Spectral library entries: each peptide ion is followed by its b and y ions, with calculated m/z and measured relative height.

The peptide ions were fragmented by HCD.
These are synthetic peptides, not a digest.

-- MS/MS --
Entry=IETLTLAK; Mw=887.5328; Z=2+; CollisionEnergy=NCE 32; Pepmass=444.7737
peak_mz	Int.	ion
775.46	628	y7
646.41	999	y6
558.31	32	b5
545.37	145	y5
432.28	316	y4
344.18	64	b3
331.23	229	y3
323.71	5	y6++
273.19	6	y5++
243.13	451	b2
218.15	261	y2
147.11	138	y1

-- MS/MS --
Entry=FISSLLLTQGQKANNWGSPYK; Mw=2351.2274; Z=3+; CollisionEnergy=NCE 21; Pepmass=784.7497
peak_mz	Int.	ion
1103.57	37	b20++
1103.09	24	y20++
1046.54	999	y19++
1036.48	20	y9
1003.03	98	y18++
973.51	7	b18++
965.45	21	y8
959.51	67	y17++
902.97	310	y16++
901.48	11	b16++
851.40	13	y7
846.43	191	y15++
808.44	7	b15++
789.89	166	y14++
774.48	30	b7
739.36	48	y13++
737.36	14	y6
694.40	9	b13++
675.33	76	y12++
661.39	52	b6
646.82	6	y11++
582.79	25	y10++
551.28	22	y5
548.31	66	b5
494.26	10	y4
435.22	31	b4
407.23	37	y3
348.19	68	b3
310.18	5	y2
261.16	381	b2
147.11	11	y1

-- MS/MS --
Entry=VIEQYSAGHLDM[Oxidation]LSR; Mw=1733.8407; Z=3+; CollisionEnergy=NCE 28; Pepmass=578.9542
peak_mz	Int.	ion
1265.59	25	y11
1102.53	52	y10
1015.50	31	y9
944.46	71	y8
818.39	158	y14++
761.85	999	y13++
750.38	65	y6
697.33	205	y12++
637.30	59	y5
633.30	379	y11++
551.77	211	y10++
522.27	35	y4
508.25	86	y9++
472.73	75	y8++
470.26	22	b4
444.22	22	y7++
342.20	38	b3
262.15	21	y2
213.16	328	b2
175.12	27	y1

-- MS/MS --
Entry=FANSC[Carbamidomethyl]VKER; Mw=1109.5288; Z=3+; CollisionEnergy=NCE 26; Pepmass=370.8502
peak_mz	Int.	ion
778.39	337	y6
691.36	258	y5
531.32	235	y4
482.24	999	y8++
446.72	755	y7++
432.26	254	y3
420.19	16	b4
389.70	503	y6++
346.18	130	y5++
304.16	121	y2
219.11	173	b2
175.12	260	y1

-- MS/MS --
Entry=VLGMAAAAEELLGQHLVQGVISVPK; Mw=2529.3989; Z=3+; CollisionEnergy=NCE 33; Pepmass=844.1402
peak_mz	Int.	ion
1587.96	13	y15
1474.87	50	y14
1361.79	117	y13
1304.77	24	y12
1176.71	91	y11
1094.59	13	b22++
1039.65	47	y10
1030.08	223	y20++
994.56	214	y19++
959.04	194	y18++
943.46	18	b10
926.57	83	y9
923.53	102	y17++
916.49	12	b18++
859.00	72	y16++
827.50	74	y8
794.48	52	y15++
737.94	61	y14++
699.44	60	y7
685.37	22	b8
681.40	85	y13++
642.42	11	y6
614.33	42	b7
588.86	29	y11++
543.35	60	y5
472.26	58	b5
430.27	126	y4
343.23	73	y3
270.18	46	b3
244.17	999	y2
213.16	44	b2
147.11	54	y1

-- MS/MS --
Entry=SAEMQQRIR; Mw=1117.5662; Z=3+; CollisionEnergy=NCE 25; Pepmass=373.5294
peak_mz	Int.	ion
700.42	3	y5
572.36	6	y4
516.27	313	y8++
480.76	999	y7++
416.23	289	y6++
350.71	51	y5++
288.20	16	y2
288.12	13	b3
286.68	7	y4++
175.12	77	y1
159.08	130	b2

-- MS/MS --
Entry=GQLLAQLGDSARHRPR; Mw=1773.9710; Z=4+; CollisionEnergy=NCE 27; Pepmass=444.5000
peak_mz	Int.	ion
738.91	141	y13++
682.37	969	y12++
674.36	95	b13++
646.85	434	y11++
611.35	9	b6
582.82	629	y10++
565.33	16	y4
534.29	10	b15+++
530.64	942	y14+++
526.28	481	y9++
497.77	59	y8++
492.94	999	y13+++
483.29	13	b5
455.25	901	y12+++
449.91	14	b13+++
440.25	245	y7++
431.57	199	y11+++
412.26	18	b4
388.88	74	y10+++
351.19	33	y9+++
299.17	185	b3
293.84	62	y7+++
272.17	21	y2
186.09	689	b2
175.12	23	y1

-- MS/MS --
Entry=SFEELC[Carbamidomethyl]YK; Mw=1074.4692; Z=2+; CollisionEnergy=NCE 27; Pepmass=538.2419
peak_mz	Int.	ion
988.44	23	y7
841.38	999	y6
712.33	330	y5
606.28	7	b5
583.29	183	y4
494.73	61	y7++
493.19	24	b4
470.21	163	y3
421.19	5	y6++
364.15	55	b3
310.18	96	y2
292.15	5	y4++
235.11	332	b2
147.11	30	y1

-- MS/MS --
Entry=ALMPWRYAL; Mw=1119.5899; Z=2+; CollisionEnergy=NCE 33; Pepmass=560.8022
peak_mz	Int.	ion
936.48	236	y7
918.47	21	b7
805.44	999	y6
708.38	147	y5
522.30	32	y4
468.74	27	y7++
403.22	379	y6++
185.13	270	b2
132.10	80	y1